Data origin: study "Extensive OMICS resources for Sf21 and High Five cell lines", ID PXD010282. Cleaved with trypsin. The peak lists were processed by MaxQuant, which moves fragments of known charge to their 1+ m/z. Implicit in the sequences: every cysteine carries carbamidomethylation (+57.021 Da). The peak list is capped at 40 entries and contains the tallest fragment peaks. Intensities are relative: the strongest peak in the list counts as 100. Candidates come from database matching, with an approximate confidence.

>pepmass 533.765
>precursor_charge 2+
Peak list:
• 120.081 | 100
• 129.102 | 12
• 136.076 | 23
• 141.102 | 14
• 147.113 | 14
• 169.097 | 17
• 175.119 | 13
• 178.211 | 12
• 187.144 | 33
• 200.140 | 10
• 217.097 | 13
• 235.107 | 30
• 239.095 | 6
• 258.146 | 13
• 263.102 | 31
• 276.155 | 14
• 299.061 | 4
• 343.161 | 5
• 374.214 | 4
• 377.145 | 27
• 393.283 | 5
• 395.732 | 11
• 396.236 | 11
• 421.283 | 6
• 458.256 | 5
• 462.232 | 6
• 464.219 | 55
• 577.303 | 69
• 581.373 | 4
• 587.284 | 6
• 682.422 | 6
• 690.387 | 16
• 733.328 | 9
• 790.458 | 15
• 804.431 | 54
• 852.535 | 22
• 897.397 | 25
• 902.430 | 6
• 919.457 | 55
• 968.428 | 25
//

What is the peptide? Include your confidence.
{"FDNILGMEK": 0.99}

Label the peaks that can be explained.
147.113 y1
276.155 y2
464.219 y4
577.303 y5
690.387 y6
804.431 y7
919.457 y8
263.102 b2
377.145 b3
129.102 y1-H2O
258.146 y2-H2O
902.430 y8-NH3
235.107 a2
343.161 int(DNI)
120.081 imm(F)

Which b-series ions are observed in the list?
b2 and b3.